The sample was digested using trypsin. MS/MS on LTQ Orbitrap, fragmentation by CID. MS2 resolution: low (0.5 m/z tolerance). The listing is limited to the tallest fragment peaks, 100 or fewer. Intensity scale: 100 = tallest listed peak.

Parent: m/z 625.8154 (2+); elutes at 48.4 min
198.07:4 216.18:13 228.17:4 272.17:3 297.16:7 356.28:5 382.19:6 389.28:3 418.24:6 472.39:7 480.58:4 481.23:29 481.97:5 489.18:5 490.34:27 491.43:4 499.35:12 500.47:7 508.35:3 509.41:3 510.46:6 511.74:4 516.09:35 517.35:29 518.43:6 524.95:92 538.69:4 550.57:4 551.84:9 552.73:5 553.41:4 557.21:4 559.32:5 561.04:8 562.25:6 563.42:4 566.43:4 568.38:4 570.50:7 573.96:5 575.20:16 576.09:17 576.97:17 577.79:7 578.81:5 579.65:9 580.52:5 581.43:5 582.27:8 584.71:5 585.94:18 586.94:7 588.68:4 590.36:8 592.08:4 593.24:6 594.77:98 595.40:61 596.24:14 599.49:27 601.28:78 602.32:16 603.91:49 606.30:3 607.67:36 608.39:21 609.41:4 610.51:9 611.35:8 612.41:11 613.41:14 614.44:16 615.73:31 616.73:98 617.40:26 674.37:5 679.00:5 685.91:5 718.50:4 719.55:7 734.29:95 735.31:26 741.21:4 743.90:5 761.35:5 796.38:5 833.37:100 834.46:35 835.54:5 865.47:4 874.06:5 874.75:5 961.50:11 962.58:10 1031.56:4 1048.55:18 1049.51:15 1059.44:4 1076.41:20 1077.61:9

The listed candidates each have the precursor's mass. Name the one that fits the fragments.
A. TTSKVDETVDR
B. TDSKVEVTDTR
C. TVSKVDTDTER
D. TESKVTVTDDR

A fits best. Matched b and y ions by option: 14 for A, 4 for B, 6 for C and 6 for D.

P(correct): 0.99
Fragment ions: 389.28 (y3); 418.24 (b4); 481.23 (y8 2+ or b9 2+); 490.34 (y4); 491.43 (y4 isotope); 499.35 (b5-H2O); 517.35 (b5); 518.43 (b5 isotope); 524.95 (y9 2+); 575.20 (y10 2+); 616.73 (precursor-H2O 2+); 734.29 (y6); 735.31 (y6 isotope); 761.35 (b7); 833.37 (y7); 834.46 (y7 isotope); 961.50 (y8 or b9); 1031.56 (y9-NH3); 1048.55 (y9); 1049.51 (y9 isotope); 1059.44 (b10-NH3); 1076.41 (b10); 1077.61 (b10 isotope)